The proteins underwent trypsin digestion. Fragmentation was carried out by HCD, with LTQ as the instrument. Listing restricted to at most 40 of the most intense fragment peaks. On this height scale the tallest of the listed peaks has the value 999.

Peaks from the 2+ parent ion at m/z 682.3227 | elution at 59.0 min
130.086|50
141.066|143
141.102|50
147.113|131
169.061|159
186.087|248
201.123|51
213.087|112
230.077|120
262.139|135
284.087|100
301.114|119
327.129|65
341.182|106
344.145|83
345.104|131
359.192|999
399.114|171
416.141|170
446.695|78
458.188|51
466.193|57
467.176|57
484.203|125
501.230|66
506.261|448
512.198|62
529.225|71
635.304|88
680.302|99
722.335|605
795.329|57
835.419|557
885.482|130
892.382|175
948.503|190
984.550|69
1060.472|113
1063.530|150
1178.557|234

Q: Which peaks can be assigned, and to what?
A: 147.11 [y1 +K], 262.14 [y2 +D], 359.19 [y3 +P], 506.26 [y4 +F], 635.30 [y5 +E], 722.34 [y6 +S], 835.42 [y7 +L], 948.50 [y8 +L], 1063.53 [y9 +D], 1178.56 [y10 +D], 186.09 [b2 +AN], 301.11 [b3 +D], 416.14 [b4 +D], 529.23 [b5 +L], 130.09 [y1-NH3], 341.18 [y3-H2O], 169.06 [b2-NH3], 284.09 [b3-NH3], 399.11 [b4-NH3], 512.20 [b5-NH3], 501.23 [a5], 201.12 [int. LS], 213.09 [int. PD], 230.08 [int. ND], 344.15 [int. DDL], 345.10 [int. NDD], 458.19 [int. NDDL]

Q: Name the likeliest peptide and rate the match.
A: ANDDLLSEFPDK
Assignment confidence: 99%
Lower-ranked matches: none

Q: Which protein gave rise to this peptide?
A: Disks large homolog 4 (Dlg4, Q62108), residues 547 to 558.

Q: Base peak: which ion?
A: m/z 359.192 is y3: the last 3 residues (PDK), charge 1+.

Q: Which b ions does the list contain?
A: b2, b3, b4 and b5.